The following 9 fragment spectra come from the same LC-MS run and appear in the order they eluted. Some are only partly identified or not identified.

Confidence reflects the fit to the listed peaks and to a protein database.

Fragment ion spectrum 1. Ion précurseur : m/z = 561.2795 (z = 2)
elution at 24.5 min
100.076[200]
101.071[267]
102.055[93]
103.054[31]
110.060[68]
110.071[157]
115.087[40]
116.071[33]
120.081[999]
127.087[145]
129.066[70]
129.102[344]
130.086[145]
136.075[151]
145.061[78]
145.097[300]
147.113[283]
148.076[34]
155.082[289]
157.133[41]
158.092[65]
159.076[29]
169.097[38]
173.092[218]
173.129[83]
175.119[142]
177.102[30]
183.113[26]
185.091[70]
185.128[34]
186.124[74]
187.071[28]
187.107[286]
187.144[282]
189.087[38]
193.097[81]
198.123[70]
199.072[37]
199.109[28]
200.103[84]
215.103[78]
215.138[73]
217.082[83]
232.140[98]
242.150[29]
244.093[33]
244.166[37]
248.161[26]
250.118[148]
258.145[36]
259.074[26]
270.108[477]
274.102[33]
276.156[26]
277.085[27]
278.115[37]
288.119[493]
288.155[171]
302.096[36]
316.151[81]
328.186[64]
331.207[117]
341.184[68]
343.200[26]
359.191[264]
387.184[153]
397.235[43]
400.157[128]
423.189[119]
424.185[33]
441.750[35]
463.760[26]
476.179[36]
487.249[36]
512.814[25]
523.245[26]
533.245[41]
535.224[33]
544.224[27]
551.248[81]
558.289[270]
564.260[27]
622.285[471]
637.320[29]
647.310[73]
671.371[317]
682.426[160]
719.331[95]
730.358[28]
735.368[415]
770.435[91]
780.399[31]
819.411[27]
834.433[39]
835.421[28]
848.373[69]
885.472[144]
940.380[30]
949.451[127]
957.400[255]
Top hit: ATDVIAQM(ox)EK (almost certain, 99%)
Modifications: oxidation on M8 | Formula: C46H80N12O18S | Precursor error: +0.9 ppm | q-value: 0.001 | Specificity: one end was not made by the enzyme
Fragment ions: 147.113 y1; 276.156 y2; 423.189 y3; 551.248 y4; 622.285 y5; 735.368 y6; 834.433 y7; 173.092 b2; 288.119 b3; 387.184 b4; 129.102 y1-H2O; 130.086 y1-NH3; 258.145 y2-H2O; 487.249 y4-CH4SO; 558.289 y5-CH4SO; 671.371 y6-CH4SO; 770.435 y7-CH4SO; 155.082 b2-H2O; 270.108 b3-H2O; 145.097 a2; 359.191 a4; 316.151 internal-TDV; 328.186 internal-DVI; 476.179 internal-AQM(ox)E; 101.071 Imm-Q; 102.055 Imm-E

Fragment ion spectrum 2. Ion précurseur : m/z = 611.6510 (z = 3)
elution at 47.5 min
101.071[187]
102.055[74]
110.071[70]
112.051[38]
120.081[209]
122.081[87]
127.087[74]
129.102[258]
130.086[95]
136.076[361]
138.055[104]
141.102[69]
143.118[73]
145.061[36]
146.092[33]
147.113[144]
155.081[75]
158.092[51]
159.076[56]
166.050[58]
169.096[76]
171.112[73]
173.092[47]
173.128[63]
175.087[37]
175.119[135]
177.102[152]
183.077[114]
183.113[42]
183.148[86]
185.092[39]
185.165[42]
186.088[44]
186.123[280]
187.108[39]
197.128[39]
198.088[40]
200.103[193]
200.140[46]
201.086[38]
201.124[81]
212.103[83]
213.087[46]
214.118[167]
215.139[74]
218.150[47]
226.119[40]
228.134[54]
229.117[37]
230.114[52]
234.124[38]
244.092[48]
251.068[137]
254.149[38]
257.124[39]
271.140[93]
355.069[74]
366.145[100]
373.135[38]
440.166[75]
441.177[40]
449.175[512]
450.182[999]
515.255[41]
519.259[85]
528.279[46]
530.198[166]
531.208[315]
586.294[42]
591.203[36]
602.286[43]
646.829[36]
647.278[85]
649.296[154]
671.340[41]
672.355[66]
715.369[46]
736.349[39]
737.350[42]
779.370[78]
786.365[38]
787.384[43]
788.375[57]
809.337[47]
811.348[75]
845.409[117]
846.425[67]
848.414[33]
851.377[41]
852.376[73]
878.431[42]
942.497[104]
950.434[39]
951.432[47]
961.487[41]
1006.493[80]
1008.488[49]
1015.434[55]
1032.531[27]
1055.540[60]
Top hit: AQAASLTGTAEQKATE(cam)AK (less likely, 20%); alternatively AQAASLTGTAE(cam)QKATEAK (less likely, 10%); alternatively AQAASLTGTAEQK(cam)ATEAK (less likely, 5%)
Fragment ions (best match): 147.113 y1; 218.150 y2; 961.487 y8; 1032.531 y9; 200.103 b2; 271.140 b3; 715.369 b15 2+; 129.102 y1-H2O; 130.086 y1-NH3; 200.140 y2-H2O; 201.124 y2-NH3; 183.077 b2-NH3; 101.071 Imm-Q; 102.055 Imm-E

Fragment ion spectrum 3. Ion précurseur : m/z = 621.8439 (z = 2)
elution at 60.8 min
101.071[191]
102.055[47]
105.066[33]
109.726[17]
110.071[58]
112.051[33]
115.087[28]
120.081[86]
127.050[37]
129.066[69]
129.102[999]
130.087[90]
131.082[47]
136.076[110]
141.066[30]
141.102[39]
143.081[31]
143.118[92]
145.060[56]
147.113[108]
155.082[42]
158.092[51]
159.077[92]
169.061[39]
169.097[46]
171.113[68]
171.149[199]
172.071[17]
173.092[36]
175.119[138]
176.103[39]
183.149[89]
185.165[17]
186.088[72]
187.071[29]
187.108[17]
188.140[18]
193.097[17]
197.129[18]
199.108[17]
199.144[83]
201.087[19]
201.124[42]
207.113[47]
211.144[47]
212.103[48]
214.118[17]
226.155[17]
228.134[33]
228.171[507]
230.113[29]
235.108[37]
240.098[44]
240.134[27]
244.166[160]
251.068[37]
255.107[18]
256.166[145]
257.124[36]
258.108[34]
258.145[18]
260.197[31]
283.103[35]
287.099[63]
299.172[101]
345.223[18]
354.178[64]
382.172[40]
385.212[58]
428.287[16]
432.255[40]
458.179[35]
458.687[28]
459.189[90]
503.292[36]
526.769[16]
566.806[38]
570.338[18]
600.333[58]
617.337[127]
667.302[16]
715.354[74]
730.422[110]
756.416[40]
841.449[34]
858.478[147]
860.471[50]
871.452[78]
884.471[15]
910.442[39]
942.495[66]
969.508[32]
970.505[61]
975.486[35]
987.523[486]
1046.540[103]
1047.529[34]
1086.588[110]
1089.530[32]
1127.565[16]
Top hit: (cam)-VVEQLNASGIR (more likely than not, 75%)
Fragment ions: 175.119 y1; 345.223 y3; 432.255 y4; 503.292 y5; 617.337 y6; 730.422 y7; 858.478 y8; 987.523 y9; 1086.588 y10; 256.166 b2; 385.212 b3; 158.092 y1-NH3; 841.449 y8-NH3; 969.508 y9-H2O; 970.505 y9-NH3; 129.102 a1; 228.171 a2; 127.050 internal-SG-H2O; 131.082 internal-AS-CO; 141.066 internal-AS-H2O; 143.118 internal-GI-CO; 145.060 internal-SG; 159.077 internal-AS; 171.113 internal-GI; 186.088 internal-NA; 228.134 internal-LN; 230.113 internal-EQ-CO; 240.098 internal-EQ-H2O; 240.134 internal-SGI-H2O; 258.108 internal-EQ; 258.145 internal-SGI; 299.172 internal-LNA; 101.071 Imm-Q; 102.055 Imm-E

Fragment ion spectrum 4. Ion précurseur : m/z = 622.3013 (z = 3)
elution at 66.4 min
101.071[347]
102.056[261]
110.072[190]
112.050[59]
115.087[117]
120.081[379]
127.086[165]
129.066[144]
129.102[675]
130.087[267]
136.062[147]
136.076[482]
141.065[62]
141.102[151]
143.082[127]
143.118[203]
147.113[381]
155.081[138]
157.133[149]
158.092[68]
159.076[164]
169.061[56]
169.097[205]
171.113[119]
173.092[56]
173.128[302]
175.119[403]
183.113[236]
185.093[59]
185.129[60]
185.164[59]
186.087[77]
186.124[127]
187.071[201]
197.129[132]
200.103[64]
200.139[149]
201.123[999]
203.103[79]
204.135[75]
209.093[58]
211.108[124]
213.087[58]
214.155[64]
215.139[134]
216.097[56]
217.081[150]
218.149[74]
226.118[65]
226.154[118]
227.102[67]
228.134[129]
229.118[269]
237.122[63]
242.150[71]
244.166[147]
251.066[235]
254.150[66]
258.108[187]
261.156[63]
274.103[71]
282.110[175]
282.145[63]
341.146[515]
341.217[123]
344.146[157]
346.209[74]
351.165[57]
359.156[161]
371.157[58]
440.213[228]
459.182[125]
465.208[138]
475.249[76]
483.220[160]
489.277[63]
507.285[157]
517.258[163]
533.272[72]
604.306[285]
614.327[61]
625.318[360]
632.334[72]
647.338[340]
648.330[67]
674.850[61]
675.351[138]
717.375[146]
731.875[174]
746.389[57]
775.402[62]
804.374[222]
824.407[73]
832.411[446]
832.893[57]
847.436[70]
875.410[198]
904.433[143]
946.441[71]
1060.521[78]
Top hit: TDGQNVGNFITDRPSSR with an M+1 precursor (highly likely, 90%)
Modifications: none | Formula: C76H122N26O29 | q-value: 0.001
Fragment ions: 175.119 y1; 625.318 y11 2+; 674.850 y12 2+; 731.875 y13 2+; 824.407 y15 2+; 217.081 b2; 274.103 b3; 158.092 y1-NH3; 101.071 Imm-Q; 120.081 Imm-F; 675.351 y12 2+ iso1

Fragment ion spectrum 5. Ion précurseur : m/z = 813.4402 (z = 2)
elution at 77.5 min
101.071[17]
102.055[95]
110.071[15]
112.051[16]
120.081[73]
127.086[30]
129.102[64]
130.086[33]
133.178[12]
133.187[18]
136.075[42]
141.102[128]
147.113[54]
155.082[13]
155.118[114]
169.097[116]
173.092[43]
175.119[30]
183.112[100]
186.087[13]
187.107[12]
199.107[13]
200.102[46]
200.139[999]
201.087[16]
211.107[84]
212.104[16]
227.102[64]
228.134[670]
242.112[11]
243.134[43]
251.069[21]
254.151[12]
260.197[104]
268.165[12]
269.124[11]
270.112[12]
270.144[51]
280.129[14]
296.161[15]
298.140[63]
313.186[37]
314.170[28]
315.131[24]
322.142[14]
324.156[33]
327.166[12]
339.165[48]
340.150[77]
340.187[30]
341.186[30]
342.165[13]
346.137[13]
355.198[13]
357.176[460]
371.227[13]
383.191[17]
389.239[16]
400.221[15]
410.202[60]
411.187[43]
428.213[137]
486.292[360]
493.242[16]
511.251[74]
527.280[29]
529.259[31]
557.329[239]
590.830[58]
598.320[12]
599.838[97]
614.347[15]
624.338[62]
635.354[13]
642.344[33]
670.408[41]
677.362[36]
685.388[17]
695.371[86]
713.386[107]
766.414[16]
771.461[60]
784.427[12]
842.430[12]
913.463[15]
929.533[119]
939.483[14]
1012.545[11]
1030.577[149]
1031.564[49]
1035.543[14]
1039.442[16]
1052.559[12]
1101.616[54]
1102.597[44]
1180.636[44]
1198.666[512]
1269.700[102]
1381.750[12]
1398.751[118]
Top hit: NIEAPATGTTIAPELK (almost certain, 99%)
Modifications: none | Formula: C71H120N18O25 | Precursor error: -0.8 ppm | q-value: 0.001 | Specificity: one end was not made by the enzyme
Fragment ions: 147.113 y1; 260.197 y2; 389.239 y3; 486.292 y4; 557.329 y5; 670.408 y6; 771.461 y7; 929.533 y9; 1030.577 y10; 1101.616 y11; 1198.666 y12; 599.838 y12 2+; 1269.700 y13; 635.354 y13 2+; 1398.751 y14; 228.134 b2; 357.176 b3; 428.213 b4; 129.102 y1-H2O; 130.086 y1-NH3; 371.227 y3-H2O; 590.830 y12-H2O 2+; 211.107 b2-NH3; 339.165 b3-H2O; 340.150 b3-NH3; 410.202 b4-H2O; 411.187 b4-NH3; 200.139 a2; 400.221 a4; 141.102 internal-AP-CO; 155.082 internal-AT-H2O; 169.097 internal-AP; 173.092 internal-AT; 199.107 internal-PE-CO; 201.087 internal-EA; 227.102 internal-PE; 243.134 internal-IE; 270.144 internal-PAT; 280.129 internal-EAP-H2O; 296.161 internal-IEA-H2O; 298.140 internal-EAP; 314.170 internal-IEA; 327.166 internal-PATG; 340.187 internal-PEL; 529.259 internal-PATGTT; 102.055 Imm-E

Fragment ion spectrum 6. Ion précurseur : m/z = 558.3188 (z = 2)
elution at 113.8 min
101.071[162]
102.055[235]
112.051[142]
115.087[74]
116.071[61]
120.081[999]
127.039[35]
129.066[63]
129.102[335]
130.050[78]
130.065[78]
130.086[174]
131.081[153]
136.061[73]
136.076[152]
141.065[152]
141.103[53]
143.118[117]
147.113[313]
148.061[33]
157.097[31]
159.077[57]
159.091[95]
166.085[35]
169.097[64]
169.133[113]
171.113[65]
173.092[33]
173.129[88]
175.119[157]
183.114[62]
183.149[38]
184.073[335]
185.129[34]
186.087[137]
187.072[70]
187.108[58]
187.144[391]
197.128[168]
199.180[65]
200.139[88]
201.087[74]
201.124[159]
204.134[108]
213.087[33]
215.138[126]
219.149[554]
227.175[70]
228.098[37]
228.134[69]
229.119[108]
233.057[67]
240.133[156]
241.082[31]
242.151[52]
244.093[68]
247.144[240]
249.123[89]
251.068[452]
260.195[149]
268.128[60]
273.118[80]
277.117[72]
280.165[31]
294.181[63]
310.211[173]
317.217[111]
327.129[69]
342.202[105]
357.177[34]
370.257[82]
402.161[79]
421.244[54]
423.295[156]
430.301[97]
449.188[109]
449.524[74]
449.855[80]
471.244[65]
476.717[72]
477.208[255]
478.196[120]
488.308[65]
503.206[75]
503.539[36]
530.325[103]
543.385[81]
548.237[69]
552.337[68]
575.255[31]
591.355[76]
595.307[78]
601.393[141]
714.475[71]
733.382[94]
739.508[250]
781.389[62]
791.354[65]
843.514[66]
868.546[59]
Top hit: (cam)-TNEILDILK (about even, 40%)
Fragment ions: 147.113 y1; 260.195 y2; 488.308 y4; 601.393 y5; 714.475 y6; 843.514 y7; 159.077 b1; 273.118 b2; 402.161 b3; 129.102 y1-H2O; 130.086 y1-NH3; 131.081 a1; 102.055 Imm-E

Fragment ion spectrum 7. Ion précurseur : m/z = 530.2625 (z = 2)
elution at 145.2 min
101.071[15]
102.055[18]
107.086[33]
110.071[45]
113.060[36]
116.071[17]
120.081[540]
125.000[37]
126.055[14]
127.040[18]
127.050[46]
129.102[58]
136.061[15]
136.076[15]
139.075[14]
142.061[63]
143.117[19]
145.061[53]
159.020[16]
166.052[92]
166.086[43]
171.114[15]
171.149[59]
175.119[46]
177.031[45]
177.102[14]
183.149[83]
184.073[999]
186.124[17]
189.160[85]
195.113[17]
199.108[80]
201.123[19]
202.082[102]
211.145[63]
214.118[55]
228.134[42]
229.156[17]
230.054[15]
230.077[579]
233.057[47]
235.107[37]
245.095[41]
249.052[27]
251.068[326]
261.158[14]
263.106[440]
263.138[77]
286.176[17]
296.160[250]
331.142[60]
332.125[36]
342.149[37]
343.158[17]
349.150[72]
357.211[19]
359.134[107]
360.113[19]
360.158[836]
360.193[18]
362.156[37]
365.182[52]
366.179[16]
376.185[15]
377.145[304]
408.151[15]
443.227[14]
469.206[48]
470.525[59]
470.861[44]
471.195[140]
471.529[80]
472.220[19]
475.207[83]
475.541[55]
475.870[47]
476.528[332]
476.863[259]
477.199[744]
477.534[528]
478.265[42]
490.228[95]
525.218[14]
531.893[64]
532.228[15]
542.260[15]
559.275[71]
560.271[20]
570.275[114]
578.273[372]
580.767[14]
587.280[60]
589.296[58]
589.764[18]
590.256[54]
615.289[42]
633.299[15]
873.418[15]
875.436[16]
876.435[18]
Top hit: (cam)-DGFLPLPPM(ox) (about even, 60%); alternatively D(cam)GFLPLPPM(ox) (less likely, 10%)
Fragment ions (best match): 166.052 y1; 263.106 y2; 360.158 y3; 230.077 b2; 377.145 b3; 490.228 b4; 587.280 b5; 102.055 y1-CH4SO; 199.108 y2-CH4SO; 245.095 y2-H2O; 296.160 y3-CH4SO; 342.149 y3-H2O; 359.134 b3-H2O; 472.220 b4-H2O; 145.061 a1; 202.082 a2; 349.150 a3; 120.081 Imm-F

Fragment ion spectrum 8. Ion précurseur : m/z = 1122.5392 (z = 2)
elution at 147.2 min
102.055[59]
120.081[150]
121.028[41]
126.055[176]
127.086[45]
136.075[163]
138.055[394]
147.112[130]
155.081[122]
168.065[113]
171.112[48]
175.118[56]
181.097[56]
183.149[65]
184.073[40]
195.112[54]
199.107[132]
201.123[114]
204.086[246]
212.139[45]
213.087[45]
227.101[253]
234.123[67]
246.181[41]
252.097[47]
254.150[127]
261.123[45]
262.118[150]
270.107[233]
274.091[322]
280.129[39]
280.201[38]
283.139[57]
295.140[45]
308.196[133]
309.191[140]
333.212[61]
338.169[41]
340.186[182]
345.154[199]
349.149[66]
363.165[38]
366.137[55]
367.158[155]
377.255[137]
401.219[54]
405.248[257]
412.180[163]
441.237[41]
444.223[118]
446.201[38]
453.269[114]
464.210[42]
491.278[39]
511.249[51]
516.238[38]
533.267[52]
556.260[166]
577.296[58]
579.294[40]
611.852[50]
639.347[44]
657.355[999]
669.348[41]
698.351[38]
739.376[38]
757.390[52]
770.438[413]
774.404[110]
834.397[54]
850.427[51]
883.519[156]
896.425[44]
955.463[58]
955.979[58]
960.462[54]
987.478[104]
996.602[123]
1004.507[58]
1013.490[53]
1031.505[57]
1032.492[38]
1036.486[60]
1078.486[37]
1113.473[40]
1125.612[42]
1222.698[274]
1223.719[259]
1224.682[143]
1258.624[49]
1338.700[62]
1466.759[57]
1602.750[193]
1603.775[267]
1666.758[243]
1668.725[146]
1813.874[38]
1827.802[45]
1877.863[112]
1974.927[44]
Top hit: DGPPPIPYESLYEM(ox)FSASVK with an M+1 precursor (highly likely, 85%)
Modifications: oxidation on M14 | Formula: C103H151N21O33S | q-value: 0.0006
Fragment ions: 147.112 y1; 246.181 y2; 333.212 y3; 491.278 y5; 1666.758 y14; 987.478 y17 2+; 270.107 b3; 367.158 b4; 464.210 b5; 577.296 b6; 850.427 y8-CH4SO; 1013.490 y9-CH4SO; 252.097 b3-H2O; 349.149 b4-H2O; 446.201 b5-H2O; 102.055 Imm-E; 120.081 Imm-F; 136.075 Imm-Y

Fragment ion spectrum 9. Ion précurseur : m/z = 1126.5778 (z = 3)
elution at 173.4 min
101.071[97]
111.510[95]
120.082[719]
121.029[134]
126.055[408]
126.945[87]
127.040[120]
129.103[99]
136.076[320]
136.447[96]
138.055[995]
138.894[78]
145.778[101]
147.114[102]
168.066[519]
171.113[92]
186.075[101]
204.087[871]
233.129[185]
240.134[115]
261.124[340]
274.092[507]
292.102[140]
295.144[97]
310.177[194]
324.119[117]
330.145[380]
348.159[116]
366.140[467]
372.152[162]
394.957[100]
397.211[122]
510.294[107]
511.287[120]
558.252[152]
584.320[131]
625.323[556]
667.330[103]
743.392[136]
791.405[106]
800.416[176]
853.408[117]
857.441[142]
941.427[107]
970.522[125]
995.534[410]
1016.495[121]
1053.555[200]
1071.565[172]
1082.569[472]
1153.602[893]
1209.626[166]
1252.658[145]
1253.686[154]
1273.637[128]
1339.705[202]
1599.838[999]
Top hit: VAGQDSVSLLTLSEETFPYSVASGTLVDLSYK with an M+1 precursor (almost certain, 99%)
Modifications: none | Formula: C151H238N34O53 | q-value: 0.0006
Fragment ions: 147.114 y1; 310.177 y2; 397.211 y3; 510.294 y4; 625.323 y5; 995.534 y9; 1082.569 y10; 1153.602 y11; 1252.658 y12; 1339.705 y13; 1599.838 y15; 800.416 y15 2+; 171.113 b2; 558.252 b6; 857.441 b9; 970.522 b10; 1071.565 b11; 129.103 y1-H2O; 743.392 y14-NH3 2+; 791.405 y15-H2O 2+; 1053.555 b11-H2O; 1253.686 b13-H2O; 233.129 internal-PY-CO; 261.124 internal-PY; 330.145 internal-PYS-H2O; 348.159 internal-PYS; 372.152 internal-AGQD; 101.071 Imm-Q; 120.082 Imm-F; 136.076 Imm-Y

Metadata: Taxon: Chlorella vulgaris. Pellets bead-homogenised in TRIS/NaCl/TCEP buffer with CHAPS rinse; acetone precipitation, TCEP reduction, iodoacetamide alkylation, trypsin digestion, C18 stage-tip desalting; nano-LC reversed-phase C18 245 min gradient on Q Exactive, DDA Top10 HCD, label-free. Experimental condition: material: whole cells; treatment: spark discharge; extract: pellet; time: directly processed. The peptides result from digestion with trypsin. Acquired on Q Exactive with HCD.